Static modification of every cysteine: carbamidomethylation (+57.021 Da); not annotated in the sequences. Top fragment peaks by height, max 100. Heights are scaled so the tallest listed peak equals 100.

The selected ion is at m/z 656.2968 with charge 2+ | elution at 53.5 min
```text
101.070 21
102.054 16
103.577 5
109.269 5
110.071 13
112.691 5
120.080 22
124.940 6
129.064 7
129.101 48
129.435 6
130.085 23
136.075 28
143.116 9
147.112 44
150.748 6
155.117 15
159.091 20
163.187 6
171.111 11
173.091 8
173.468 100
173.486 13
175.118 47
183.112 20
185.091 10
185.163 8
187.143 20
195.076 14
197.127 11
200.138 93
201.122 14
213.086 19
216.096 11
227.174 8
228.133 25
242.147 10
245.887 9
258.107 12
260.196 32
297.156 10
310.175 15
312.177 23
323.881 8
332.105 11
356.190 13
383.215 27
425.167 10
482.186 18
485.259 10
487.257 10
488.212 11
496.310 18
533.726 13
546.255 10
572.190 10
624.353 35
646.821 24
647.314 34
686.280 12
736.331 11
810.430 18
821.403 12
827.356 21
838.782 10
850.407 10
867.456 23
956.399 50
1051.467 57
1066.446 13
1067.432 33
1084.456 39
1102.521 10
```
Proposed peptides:
1) NLQESEDWYK | fair, 70%
2) NIQESEDWYK | speculative, 30%
The sequence fits with Ile and with Leu.
Measured neutral mass: 1310.579 Da
Marked peaks (top candidate):
- 101.07: immonium Q
- 102.05: immonium E
- 129.10: y1-18
- 130.09: y1-17
- 136.08: immonium Y
- 147.11: y1
- 159.09: immonium W
- 200.14: a2
- 228.13: b2
- 310.18: y2
- 332.11: int. SED
- 356.19: b3
- 533.73: y8-18^2
- 827.36: y6
- 956.40: y7
- 1066.45: y8-18
- 1067.43: y8-17
- 1084.46: y8

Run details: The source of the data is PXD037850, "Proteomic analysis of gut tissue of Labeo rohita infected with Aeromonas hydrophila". The sample material stems from Labeo rohita. The peptides result from digestion with trypsin. MS instrument: Orbitrap Fusion | fragmentation: HCD.